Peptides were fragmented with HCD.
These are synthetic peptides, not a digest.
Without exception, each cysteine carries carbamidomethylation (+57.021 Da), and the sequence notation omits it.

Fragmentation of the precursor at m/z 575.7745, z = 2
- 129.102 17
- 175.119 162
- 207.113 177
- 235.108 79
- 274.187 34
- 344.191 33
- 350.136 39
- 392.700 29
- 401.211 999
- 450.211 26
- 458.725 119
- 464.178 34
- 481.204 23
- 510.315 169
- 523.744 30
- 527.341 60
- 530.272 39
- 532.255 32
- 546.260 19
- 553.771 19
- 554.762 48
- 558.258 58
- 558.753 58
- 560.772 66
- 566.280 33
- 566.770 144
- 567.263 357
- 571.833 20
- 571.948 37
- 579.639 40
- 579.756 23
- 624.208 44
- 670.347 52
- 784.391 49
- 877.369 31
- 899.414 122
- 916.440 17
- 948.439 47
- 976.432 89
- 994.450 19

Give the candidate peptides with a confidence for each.
SFDNCPRVR
Estimated confidence: confident

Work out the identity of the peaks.
| m/z | ion |
|---|---|
| 175.119 | y1 |
| 274.187 | y2 |
| 527.341 | y4 |
| 344.191 | y5++ |
| 401.211 | y6++ |
| 916.440 | y7 |
| 458.725 | y7++ |
| 532.255 | y8++ |
| 235.108 | b2 |
| 350.136 | b3 |
| 464.178 | b4 |
| 624.208 | b5 |
| 877.369 | b7 |
| 976.432 | b8 |
| 510.315 | y4-NH3 |
| 670.347 | y5-NH3 |
| 784.391 | y6-NH3 |
| 392.700 | y6-NH3++ |
| 899.414 | y7-NH3 |
| 450.211 | y7-NH3++ |
| 523.744 | y8-NH3++ |
| 207.113 | a2 |
| 948.439 | a8 |
| 566.770 | precursor-H2O++ |
| 567.263 | precursor-NH3++ |

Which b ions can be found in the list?
b2, b3, b4, b5, b7 and b8.

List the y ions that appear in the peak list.
y1, y2, y4, y5, y6, y7 and y8.

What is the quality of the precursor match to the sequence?
Taking 575.7747 as the calculated m/z, the error equals -0.4 ppm.